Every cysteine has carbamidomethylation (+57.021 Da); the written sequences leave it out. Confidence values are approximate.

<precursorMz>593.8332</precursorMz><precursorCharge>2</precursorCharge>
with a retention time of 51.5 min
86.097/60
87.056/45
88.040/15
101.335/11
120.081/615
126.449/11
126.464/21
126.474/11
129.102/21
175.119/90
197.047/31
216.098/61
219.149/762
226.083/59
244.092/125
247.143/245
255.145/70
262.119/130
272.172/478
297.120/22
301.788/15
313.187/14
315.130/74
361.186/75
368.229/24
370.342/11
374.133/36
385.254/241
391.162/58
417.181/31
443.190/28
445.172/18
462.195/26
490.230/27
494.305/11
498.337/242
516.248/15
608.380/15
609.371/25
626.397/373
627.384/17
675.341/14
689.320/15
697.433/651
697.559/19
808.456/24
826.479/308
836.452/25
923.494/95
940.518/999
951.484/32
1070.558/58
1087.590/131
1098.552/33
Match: VFNEAQLLPR
Probability: 0.99
Mods: none; Molecular formula: C54H87N15O15; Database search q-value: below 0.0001; Protein match: Pep3/Vps18/deep orange domain-containing protein (SMACR_05357, A0A8S8ZDY3); Taxon: Sordaria macrospora
Assigned peaks: immonium L/I = 86.097, immonium N = 87.056, immonium F = 120.081, y1 = 175.119, int(NE-CO) = 216.098, a2 = 219.149, int(NE-H2O) = 226.083, int(NE) = 244.092, b2 = 247.143, y2-NH3 = 255.145, int(FN) = 262.119, y2 = 272.172, int(NEA-H2O) = 297.120, int(AQL) = 313.187, int(NEA) = 315.130, b3 = 361.186, y3-NH3 = 368.229, y3 = 385.254, int(FNE) = 391.162, int(NEAQ) = 443.190, int(FNEA) = 462.195, b4 = 490.230, y4 = 498.337, y5-NH3 = 609.371, y5 = 626.397, b6 = 689.320, y6 = 697.433, y7-H2O = 808.456, y7 = 826.479, y8-NH3 = 923.494, y8 = 940.518, y9-NH3 = 1070.558, y9 = 1087.590

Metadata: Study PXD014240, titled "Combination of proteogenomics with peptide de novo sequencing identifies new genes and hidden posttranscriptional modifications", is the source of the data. Organism of origin: Sordaria macrospora. Sample details: strain: R19027 (wild type); genotype: wild type; genome: PRJNA391581; material: mycelium; time: 7 days; medium: BMM liquid medium; method: trypsin digestion, pH 8. Digestion enzyme: trypsin.